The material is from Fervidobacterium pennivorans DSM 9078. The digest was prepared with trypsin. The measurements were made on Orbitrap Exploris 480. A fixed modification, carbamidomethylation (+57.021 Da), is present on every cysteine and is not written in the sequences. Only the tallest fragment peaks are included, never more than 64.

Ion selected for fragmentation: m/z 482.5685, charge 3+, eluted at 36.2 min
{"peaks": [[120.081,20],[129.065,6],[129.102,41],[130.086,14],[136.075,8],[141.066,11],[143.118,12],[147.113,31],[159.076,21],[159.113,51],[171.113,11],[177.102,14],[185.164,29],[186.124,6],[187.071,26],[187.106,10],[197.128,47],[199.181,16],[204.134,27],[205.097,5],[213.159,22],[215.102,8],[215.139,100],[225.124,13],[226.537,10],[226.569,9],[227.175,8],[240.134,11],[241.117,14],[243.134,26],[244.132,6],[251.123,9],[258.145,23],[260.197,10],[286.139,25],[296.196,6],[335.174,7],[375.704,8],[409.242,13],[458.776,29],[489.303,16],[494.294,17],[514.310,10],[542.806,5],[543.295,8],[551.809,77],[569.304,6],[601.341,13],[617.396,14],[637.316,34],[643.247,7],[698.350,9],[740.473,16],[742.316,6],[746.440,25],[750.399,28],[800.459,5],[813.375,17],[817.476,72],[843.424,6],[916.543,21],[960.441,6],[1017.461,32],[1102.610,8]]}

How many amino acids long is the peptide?
The peptide has 13 residues.

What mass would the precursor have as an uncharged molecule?
M = (m/z − 1.00728) × 3 = 1444.684 Da.

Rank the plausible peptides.
  LESVGFN[+0.9840]EGHVEK (almost certain)

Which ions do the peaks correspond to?
y1 147.113
y5 569.304
y6 698.350
y7 813.375
y8 960.441
y9 1017.461
b2 243.134
y1-H2O 129.102
y1-NH3 130.086
y2-H2O 258.145
b2-H2O 225.124
a2 215.139
imm. F 120.081

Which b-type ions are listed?
b2.

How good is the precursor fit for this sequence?
The calculated m/z equals 482.5684; accordingly, the error equals +0.2 ppm.